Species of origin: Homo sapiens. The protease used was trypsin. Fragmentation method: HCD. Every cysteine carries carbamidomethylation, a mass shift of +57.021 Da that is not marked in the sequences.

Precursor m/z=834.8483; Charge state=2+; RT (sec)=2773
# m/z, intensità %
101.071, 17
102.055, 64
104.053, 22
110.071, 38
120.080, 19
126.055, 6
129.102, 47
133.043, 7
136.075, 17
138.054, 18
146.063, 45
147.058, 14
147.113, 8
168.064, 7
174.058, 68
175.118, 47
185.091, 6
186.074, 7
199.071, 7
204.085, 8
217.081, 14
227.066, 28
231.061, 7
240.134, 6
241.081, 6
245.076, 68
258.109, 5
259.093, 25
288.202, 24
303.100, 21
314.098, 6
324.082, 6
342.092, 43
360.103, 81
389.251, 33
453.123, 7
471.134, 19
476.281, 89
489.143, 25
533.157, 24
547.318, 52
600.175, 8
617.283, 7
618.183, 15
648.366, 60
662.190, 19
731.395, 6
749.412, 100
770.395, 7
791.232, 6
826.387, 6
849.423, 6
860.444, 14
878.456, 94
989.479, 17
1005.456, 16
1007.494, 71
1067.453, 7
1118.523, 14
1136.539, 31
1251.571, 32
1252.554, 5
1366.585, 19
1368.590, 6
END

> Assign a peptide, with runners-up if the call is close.
(ac)-MEDDEEETTASTLR (99%)

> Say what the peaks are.
mz,ion
102.055,immonium E
104.053,immonium M
146.063,a(1)
174.058,b(1)
175.118,y(1)
217.081,ED-CO internal
227.066,ED-H2O internal
231.061,DD internal
241.081,EE-H2O internal
245.076,ED internal
259.093,EE internal
288.202,y(2)
303.100,b(2)
342.092,EDD-H2O internal
360.103,EDD internal
389.251,y(3)
476.281,y(4)
489.143,EDDE internal
533.157,b(4)
547.318,y(5)
617.283,y(11)-H2O(2+)
648.366,y(6)
662.190,b(5)
731.395,y(7)-H2O
749.412,y(7)
791.232,b(6)
860.444,y(8)-H2O
878.456,y(8)
989.479,y(9)-H2O
1007.494,y(9)
1118.523,y(10)-H2O
1136.539,y(10)
1251.571,y(11)
1366.585,y(12)